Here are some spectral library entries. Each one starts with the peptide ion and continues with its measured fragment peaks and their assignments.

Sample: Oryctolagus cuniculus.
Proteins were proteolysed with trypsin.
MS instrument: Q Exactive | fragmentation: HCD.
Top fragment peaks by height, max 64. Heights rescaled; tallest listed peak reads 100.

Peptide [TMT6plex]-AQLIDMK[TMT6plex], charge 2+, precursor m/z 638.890
100.097|7
101.071|5 <Imm-Q>
119.510|5
123.890|4
159.256|5
171.529|4
173.150|14
186.153|13
193.161|4
214.334|4
229.223|6
230.170|100 <cleaved tag>
242.091|5
265.738|5
273.212|21 <a1>
301.207|39 <b1>
310.260|5
323.898|6
329.238|7
376.275|23 <y1>
401.271|13 <a2>
429.266|50 <b2>
444.265|16
487.894|6
488.206|5
507.317|61 <y2>
514.354|10 <a3>
542.349|24 <b3>
618.890|5
622.342|20 <y3>
655.433|13 <b4>
735.424|10 <y4>
770.460|40 <b5>
790.214|5
807.063|5
830.617|6
833.504|10
848.510|9 <y5>
882.930|6
901.504|11 <b6>
1096.202|5
1119.638|5
1120.648|8
1121.655|34
1121.791|5
1147.200|6
1196.131|6
Reliability: 99%